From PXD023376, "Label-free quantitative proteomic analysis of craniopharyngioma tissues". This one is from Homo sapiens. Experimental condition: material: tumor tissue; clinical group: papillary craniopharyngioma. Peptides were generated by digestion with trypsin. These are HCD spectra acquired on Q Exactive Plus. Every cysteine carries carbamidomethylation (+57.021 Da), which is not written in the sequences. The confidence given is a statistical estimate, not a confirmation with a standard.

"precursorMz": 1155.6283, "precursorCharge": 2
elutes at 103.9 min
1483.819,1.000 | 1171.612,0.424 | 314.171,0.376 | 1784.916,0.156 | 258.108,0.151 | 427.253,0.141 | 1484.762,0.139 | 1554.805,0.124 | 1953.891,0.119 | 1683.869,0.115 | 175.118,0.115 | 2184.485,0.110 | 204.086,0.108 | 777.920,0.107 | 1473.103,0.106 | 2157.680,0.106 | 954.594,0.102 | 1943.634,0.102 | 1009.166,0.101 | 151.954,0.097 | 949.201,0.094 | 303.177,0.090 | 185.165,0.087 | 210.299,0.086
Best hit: AELLVTEAPSKPITVTVEEQR, probability 0.90
Molecular formula: C101H172N26O35 | Calculated monoisotopic mass: 2309.2478 Da | Error: -2.5 ppm | Explained intensity: 64% | Bonds covered: 9 of 20 | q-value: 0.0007 | Precursor neutral mass: 2309.242 Da
Matched peaks: y1+ (175.12); EQ internal (258.11); y2+ (303.18); b3+ (314.17); b4+ (427.25); y14++ (777.92); y10+ (1171.61); y13+ (1483.82); y15+ (1683.87); y16+ (1784.92)